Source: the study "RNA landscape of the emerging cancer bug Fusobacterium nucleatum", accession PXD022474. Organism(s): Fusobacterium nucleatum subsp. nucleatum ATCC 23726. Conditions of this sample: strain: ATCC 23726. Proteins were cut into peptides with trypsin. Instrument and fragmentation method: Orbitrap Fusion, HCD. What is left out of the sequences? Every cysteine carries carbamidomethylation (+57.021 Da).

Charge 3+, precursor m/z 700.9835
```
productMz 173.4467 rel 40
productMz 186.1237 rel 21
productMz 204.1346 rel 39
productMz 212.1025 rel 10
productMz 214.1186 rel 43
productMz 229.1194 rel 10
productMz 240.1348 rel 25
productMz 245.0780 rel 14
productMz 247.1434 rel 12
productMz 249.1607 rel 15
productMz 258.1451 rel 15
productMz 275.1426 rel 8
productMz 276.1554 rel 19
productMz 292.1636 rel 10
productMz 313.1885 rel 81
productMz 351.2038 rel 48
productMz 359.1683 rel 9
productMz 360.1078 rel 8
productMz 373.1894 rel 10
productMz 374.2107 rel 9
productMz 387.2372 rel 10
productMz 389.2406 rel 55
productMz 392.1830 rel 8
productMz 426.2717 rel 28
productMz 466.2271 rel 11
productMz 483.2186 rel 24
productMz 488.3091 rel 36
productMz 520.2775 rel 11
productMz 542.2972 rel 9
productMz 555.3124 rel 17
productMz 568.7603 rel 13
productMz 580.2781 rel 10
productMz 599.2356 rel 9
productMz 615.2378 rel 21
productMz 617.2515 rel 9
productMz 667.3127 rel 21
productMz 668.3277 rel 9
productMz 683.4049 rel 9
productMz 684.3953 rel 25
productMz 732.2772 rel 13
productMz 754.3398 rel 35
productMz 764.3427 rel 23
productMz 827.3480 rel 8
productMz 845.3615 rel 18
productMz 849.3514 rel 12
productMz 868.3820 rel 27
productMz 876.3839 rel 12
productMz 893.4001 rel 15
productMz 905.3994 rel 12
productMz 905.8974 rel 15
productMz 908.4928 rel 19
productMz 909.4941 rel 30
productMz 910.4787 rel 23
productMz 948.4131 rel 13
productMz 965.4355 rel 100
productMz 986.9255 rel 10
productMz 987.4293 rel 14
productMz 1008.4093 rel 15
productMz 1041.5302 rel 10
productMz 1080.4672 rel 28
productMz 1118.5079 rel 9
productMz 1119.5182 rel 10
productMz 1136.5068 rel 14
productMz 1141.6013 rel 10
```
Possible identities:
  KYLDEDEKDPNSSNDFGK - confident, 99%
Mods: none | Molecular formula: C89H133N23O36 | Explained intensity: 46% | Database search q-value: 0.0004 | Source protein: Glucose-1-phosphate adenylyltransferase (glgC, Q8RF63) | Residues: 207-224 | Precursor neutral mass: 2099.929 Da | Order taken from the database: L3-D4, E5-D6, G17-K18
Ion assignments:
mz,ion
186.1237,y2-H2O
204.1346,y2
275.1426,b2-NH3
292.1636,b2
351.2038,y3
360.1078,internal-DED
387.2372,b3-H2O
392.1830,internal-YLD
466.2271,y4
483.2186,y9^2
520.2775,b4
568.7603,b9^2
580.2781,y5
615.2378,internal-PNSSND
667.3127,y6
754.3398,y7
764.3427,b6
868.3820,y8
893.4001,b7
905.3994,y16^2
905.8974,y16^2 isotope
948.4131,y9-NH3
965.4355,y9
986.9255,y17^2
987.4293,y17^2 isotope
1080.4672,y10
1118.5079,b9-H2O
1119.5182,b9-H2O isotope
1136.5068,b9